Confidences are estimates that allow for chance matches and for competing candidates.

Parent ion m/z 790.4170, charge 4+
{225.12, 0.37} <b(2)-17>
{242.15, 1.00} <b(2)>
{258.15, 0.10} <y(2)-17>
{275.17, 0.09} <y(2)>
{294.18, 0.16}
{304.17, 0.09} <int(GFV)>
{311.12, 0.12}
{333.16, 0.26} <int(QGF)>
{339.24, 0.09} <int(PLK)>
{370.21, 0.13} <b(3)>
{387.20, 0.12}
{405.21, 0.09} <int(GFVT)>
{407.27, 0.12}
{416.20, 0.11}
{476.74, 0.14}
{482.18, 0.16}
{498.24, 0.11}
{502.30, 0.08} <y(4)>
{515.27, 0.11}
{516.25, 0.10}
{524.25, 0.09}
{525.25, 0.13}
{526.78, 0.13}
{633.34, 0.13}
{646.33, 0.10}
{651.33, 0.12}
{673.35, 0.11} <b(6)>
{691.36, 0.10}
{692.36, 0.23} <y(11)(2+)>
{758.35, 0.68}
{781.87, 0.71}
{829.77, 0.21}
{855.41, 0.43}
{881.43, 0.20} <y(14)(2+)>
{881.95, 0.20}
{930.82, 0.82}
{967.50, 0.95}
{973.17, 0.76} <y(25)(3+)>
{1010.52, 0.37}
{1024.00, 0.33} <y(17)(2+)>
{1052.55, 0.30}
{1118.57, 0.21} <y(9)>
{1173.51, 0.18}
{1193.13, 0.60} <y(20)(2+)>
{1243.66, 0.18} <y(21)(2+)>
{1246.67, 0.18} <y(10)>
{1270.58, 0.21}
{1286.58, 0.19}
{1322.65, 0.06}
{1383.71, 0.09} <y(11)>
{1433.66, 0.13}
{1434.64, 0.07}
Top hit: LQQGFVTPLKAVDNTYHKETEKENLQK
Reliability: fairly confident
Alternatives: none close
Elemental formula: C140H224N38O45
Calculated monoisotopic mass: 3157.6408 Da
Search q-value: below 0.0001
Source protein: Targeting protein for Xklp2 (Tpx2, A2APB8)
Position in protein: 66-92
Protein's organism: Mus musculus
Precursor neutral mass: 3157.639 Da
Order taken from the database: L1-Q2, G4-V6, P8-K10, A11-D13, N14-Y16, E19-E23, N24-L25, Q26-K27

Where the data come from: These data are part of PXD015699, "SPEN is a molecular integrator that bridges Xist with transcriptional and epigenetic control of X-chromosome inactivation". Source organism: Mus musculus. The sample: material: nuclear extract; extract: GFP-trap immunoprecipitate. Proteins were digested with trypsin. Instrument used: Q Exactive HF-X. Fragmentation used: HCD.